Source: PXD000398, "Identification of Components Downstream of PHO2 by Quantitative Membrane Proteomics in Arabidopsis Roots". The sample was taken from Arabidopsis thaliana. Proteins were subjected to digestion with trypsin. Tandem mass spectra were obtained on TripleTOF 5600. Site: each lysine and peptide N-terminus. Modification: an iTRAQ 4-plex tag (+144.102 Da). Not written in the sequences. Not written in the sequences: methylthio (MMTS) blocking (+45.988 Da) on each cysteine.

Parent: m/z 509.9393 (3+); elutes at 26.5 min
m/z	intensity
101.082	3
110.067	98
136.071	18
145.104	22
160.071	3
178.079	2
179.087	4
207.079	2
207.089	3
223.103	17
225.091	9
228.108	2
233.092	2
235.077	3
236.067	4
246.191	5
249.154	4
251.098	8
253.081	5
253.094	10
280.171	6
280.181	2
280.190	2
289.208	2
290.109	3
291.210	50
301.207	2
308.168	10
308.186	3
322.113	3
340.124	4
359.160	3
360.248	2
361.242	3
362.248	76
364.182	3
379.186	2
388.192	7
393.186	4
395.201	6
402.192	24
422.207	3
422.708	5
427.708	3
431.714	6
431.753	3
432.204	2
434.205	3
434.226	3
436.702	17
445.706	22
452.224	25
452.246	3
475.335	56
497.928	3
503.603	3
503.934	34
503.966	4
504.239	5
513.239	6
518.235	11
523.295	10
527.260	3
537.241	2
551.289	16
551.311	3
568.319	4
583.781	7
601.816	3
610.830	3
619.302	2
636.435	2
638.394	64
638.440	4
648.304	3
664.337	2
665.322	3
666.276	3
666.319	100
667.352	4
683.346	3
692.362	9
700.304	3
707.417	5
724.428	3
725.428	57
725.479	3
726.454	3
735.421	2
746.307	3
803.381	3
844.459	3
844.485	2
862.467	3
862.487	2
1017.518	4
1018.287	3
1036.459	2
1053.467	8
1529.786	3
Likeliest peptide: YSGVDHSYLAK
Estimated confidence: high, 99%
Monoisotopic mass: 1526.7973 Da; Bond coverage: 10 of 10; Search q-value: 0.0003; Order not fixed by the main ion series: none
Peaks accounted for: 291.210 y1, 362.248 y2, 475.335 y3, 638.394 y4, 725.428 y5, 862.487 y6, 431.753 y6²⁺, 610.830 y10²⁺, 308.168 b1, 395.201 b2, 452.224 b3, 551.289 b4, 666.319 b5, 803.381 b6, 402.192 b6²⁺, 445.706 b7²⁺, 1053.467 b8, 583.781 b9²⁺, 619.302 b10²⁺, 707.417 y5-H2O, 844.485 y6-H2O, 601.816 y10-H2O²⁺, 648.304 b5-H2O, 393.186 b6-H2O²⁺, 436.702 b7-H2O²⁺, 518.235 b8-H2O²⁺, 280.181 a1, 523.295 a4, 503.934 p-H2O³⁺, 253.094 int DH, 322.113 int DHS-H2O, 340.124 int DHS